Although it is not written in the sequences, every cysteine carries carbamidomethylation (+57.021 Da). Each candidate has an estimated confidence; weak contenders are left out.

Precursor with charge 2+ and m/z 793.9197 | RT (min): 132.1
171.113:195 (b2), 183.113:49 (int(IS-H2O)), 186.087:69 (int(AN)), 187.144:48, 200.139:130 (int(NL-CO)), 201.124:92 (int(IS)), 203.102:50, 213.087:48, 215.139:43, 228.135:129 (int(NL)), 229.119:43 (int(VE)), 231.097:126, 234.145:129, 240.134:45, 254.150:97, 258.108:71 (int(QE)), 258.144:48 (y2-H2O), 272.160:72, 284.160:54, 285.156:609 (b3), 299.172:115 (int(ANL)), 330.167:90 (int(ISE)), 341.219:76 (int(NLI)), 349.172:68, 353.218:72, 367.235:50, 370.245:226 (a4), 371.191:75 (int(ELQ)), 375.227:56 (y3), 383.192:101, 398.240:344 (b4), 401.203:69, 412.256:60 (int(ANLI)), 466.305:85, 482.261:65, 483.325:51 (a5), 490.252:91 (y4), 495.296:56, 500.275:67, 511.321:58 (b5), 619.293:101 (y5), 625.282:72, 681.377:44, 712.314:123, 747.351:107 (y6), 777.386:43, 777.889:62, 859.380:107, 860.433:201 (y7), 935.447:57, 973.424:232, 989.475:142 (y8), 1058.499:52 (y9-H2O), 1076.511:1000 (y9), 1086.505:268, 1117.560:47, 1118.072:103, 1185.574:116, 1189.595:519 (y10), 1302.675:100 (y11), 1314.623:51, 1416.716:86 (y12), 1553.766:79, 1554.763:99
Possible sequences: {"VANLISELQEDVEK": "99%"}
Mods: none; Formula: C68H115N17O26; Calculated monoisotopic mass: 1585.8199 Da; Mass error: +3.1 ppm; Share of listed intensity explained: 64%; Cleavages seen: 10 of 13; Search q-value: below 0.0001; Species: Aquifex aeolicus; Neutral mass: 1585.825 Da; Order taken from the database: V1-A2, V12-K14
Probably co-isolated: GLTEVINFSFEDSK/2 at m/z 793.39, with y2 234.145, b3 272.160, y3 349.172, b4 401.203, b5 500.275, y5 625.282, y6 712.314, y7 859.380, y8 973.424, y9 1086.505, y10 1185.574, y11 1314.623

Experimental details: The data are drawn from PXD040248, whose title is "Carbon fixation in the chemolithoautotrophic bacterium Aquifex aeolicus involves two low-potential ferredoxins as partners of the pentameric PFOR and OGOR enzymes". Sample origin: Aquifex aeolicus. Sample details: strain: VF5; material: cells; medium: SME mineral medium with thiosulfate under H2/CO2; time: late exponential phase; extract: total protein extract (5% SDS), S-Trap digestion. Digestion: trypsin. Setup: Q Exactive, HCD.